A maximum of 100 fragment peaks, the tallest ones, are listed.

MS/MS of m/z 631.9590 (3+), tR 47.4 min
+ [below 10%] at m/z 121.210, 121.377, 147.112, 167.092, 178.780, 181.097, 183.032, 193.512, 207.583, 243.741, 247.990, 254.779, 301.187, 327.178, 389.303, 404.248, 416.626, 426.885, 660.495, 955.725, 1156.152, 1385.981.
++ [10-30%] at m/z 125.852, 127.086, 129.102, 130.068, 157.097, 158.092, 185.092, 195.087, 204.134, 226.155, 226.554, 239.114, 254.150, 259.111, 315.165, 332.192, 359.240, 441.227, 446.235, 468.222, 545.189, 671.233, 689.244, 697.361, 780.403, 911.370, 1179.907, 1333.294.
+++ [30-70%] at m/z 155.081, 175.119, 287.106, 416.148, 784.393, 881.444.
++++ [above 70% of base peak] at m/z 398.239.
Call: [Delta:H(2)C(2)]-MEEESGAPGVPSGNGAPGPK, fairly high, 90%
Modifications: an acetaldehyde adduct on the N-terminus; Monoisotopic mass: 1892.8574 Da; Share of listed intensity explained: 54%; Bond coverage: 10 of 19; Organism: Homo sapiens; Order not fixed by the main ion series: M1-E2, S5-G6, A7-V10, G13-A16, G18-P19
Peak annotations: 398.239 [y4], 881.444 [y10], 287.106 [b2], 784.393 [y9], 155.081 [int PG], 416.148 [b3], 129.102 [y1-H2O], 671.233 [b6-H2O], 226.155 [y2-H2O], 697.361 [y8], 545.189 [b4], 157.097 [int GV], 689.244 [b6], 441.227 [y10^2], 259.111 [a2], 130.068 [a1], 185.092 [int PS], 254.150 [int PGV], 127.086 [int PG-CO], 301.187 [y3], 147.112 [y1]

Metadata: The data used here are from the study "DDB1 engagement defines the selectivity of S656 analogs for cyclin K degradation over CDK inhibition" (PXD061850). The sample is from Homo sapiens. The sample: strain: OCI-AML5; material: cells. Digestion protease: trypsin. Run on Q Exactive HF, fragmented with HCD.